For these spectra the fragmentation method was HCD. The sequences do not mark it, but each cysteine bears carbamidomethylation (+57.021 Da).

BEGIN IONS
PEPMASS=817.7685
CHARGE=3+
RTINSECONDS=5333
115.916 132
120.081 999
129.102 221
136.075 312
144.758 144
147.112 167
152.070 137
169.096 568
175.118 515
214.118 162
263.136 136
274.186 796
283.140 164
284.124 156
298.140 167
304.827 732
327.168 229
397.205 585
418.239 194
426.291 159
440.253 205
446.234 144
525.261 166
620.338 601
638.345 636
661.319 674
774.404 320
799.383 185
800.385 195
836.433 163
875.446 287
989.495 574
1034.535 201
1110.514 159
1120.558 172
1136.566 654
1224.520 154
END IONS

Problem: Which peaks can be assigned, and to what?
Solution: 120.08 (imm F), 274.19 (y(2)), 661.32 (y(6)), 1136.57 (y(10)), 638.35 (b(6)), 620.34 (b(6)-H2O), 397.21 (internal PAID), 989.50 (y(9)), 169.10 (internal PA), 175.12 (y(1)), 774.40 (y(7)), 875.45 (y(8)), 1034.54 (b(10)), 525.26 (b(5)), 284.12 (internal DPA), 446.23 (y(4))

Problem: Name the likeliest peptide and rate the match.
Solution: PTPQTIPAIDPALFNTISQGDVR, almost certain

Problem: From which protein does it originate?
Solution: Vacuolar protein sorting-associated protein VTA1 homolog (VTA1, Q9NP79), residues 241 to 263.

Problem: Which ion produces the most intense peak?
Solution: The identity of the m/z 120.081 peak is imm F: the immonium ion of phenylalanine.

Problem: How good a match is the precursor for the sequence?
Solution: The deviation from the calculated m/z of 817.7675 is +1.3 ppm.

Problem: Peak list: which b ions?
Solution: b5, b6 and b10.